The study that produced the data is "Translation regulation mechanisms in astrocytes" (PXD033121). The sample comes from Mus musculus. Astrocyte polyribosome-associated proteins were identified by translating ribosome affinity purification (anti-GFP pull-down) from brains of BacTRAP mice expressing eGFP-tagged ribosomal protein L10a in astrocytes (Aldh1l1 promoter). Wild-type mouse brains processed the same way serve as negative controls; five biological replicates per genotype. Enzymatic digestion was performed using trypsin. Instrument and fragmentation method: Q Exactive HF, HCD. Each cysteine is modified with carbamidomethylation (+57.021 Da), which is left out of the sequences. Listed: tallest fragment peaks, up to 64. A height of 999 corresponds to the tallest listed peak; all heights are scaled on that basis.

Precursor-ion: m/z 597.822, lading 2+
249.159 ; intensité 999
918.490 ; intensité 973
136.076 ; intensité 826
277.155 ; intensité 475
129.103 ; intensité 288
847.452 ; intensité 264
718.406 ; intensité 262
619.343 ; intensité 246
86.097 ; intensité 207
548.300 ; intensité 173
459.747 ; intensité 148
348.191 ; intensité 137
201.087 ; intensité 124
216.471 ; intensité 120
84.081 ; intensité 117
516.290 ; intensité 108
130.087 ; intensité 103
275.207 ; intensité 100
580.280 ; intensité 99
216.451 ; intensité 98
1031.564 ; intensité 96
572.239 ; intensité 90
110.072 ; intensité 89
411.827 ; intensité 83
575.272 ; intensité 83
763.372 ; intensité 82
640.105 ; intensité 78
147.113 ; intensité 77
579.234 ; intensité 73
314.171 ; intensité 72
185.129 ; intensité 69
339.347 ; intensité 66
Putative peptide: YLAEVASGEKK (confidence 99%)
Elemental formula: C53H87N13O18 | Bond coverage: 8 of 10 | From protein: 14-3-3 protein eta (Ywhah, P68510) | Residues: 133-143 | Protein's organism: Mus musculus | Measured neutral mass: 1193.629 Da | Stretches of unproven order: S7-E9
Assigned peaks: 147.113 -> y1 | 275.207 -> y2 | 548.300 -> y5 | 619.343 -> y6 | 718.406 -> y7 | 847.452 -> y8 | 918.490 -> y9 | 459.747 -> y9++ | 1031.564 -> y10 | 516.290 -> y10++ | 277.155 -> b2 | 348.191 -> b3 | 129.103 -> y1-H2O | 130.087 -> y1-NH3 | 249.159 -> a2 | 185.129 -> internal-LA | 201.087 -> internal-AE | 314.171 -> internal-LAE | 84.081 -> immonium K-NH3 | 86.097 -> immonium L/I | 136.076 -> immonium Y